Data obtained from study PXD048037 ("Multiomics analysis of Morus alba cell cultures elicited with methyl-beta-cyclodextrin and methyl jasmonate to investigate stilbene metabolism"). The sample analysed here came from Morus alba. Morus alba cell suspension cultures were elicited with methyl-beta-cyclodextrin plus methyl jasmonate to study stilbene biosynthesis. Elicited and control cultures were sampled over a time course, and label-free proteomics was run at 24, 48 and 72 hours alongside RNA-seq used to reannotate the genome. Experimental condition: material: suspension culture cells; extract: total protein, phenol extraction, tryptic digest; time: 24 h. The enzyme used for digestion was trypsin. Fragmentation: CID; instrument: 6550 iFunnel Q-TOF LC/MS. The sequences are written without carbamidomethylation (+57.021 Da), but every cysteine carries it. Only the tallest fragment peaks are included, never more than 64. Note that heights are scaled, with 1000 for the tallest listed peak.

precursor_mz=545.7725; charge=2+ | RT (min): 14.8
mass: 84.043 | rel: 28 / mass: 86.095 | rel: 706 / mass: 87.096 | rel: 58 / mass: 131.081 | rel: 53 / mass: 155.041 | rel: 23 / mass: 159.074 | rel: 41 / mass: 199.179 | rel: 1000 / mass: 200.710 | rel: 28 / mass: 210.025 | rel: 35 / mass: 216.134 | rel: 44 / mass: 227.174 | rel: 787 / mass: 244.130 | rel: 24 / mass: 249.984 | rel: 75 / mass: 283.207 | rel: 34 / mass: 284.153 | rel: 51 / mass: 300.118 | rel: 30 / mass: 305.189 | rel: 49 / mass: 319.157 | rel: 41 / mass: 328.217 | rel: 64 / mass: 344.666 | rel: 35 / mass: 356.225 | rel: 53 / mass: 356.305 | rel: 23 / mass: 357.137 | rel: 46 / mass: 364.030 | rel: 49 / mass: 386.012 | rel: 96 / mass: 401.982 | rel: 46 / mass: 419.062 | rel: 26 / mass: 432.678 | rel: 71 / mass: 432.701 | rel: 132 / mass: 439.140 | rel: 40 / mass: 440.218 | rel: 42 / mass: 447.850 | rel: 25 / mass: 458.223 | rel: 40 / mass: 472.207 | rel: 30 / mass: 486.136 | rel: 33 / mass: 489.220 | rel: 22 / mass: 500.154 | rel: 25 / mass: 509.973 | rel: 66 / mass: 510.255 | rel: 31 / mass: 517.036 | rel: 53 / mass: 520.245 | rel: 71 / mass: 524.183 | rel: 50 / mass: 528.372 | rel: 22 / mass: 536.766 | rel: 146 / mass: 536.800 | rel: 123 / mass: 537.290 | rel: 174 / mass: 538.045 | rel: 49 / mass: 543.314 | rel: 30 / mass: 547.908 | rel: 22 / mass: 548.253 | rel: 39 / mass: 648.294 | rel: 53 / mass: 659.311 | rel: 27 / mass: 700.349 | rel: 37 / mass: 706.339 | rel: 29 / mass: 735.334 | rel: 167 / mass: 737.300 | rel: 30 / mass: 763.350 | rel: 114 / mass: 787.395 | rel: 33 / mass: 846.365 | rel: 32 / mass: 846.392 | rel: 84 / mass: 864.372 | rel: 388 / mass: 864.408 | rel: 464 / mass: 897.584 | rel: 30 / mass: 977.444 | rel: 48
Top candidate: LIESQETDR
Probability: 0.99
Modified residues: none
Share of listed intensity explained: 56%
Cleavages seen: 6 of 8
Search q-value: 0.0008
Protein: Peptidyl-prolyl cis-trans isomerase (L484_017475, W9QW97)
Position in protein: 234-242
Peak annotations:
* 84.04 = Imm-E-H2O
* 86.10 = Imm-L/I
* 199.18 = a(2)
* 227.17 = b(2)
* 328.22 = a(3)
* 356.23 = b(3)
* 458.22 = internal IESQ
* 520.25 = y(4)
* 536.77 = prec-H2O^2+
* 648.29 = y(5)
* 700.35 = b(6)
* 735.33 = y(6)
* 846.37 = y(7)-H2O
* 864.37 = y(7)
* 977.44 = y(8)